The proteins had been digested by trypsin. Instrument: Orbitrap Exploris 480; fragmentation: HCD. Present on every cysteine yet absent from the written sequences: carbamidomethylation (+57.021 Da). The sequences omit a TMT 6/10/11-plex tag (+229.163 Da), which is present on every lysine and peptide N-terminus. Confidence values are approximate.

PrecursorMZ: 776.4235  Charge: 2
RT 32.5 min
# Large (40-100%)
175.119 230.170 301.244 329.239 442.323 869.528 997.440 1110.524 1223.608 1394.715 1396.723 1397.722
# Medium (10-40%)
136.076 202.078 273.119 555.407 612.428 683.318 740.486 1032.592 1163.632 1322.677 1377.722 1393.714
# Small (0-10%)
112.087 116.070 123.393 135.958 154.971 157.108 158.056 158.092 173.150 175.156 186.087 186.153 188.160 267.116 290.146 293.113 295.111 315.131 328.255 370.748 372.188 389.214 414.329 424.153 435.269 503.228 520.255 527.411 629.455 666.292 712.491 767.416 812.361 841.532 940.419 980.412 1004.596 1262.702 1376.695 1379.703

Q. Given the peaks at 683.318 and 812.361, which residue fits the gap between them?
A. The two peaks differ by 129.043; this matches glutamate (E), residue mass 129.043.

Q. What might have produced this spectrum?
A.
#1 VIIGQEYMVDR	99%

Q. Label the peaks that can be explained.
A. 175.119 -> y1; 230.170 -> tag ion; 329.239 -> b1; 1223.608 -> y10; 442.323 -> b2; 1110.524 -> y9; 869.528 -> b6; 301.244 -> a1; 997.440 -> y8; 555.407 -> b3; 136.076 -> immonium Y; 1032.592 -> b7; 683.318 -> y5; 1377.722 -> b10; 740.486 -> b5; 1163.632 -> b8; 273.119 -> y2-NH3; 612.428 -> b4; 414.329 -> a2; 158.092 -> y1-NH3; 767.416 -> prec-H2O++; 315.131 -> int GQE; 290.146 -> y2; 372.188 -> y3-NH3; 112.087 -> immonium R-NH3; 1262.702 -> b9; 940.419 -> y7; 389.214 -> y3; 812.361 -> y6; 1004.596 -> a7; 527.411 -> a3; 841.532 -> a6; 520.255 -> y4; 712.491 -> a5; 295.111 -> int YM; 186.087 -> int GQ; 293.113 -> int EY; 267.116 -> int YM-CO; 503.228 -> y4-NH3; 980.412 -> y8-NH3; 666.292 -> y5-NH3; 424.153 -> int EYM; 157.108 -> y1-H2O

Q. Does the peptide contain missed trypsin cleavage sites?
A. No, none.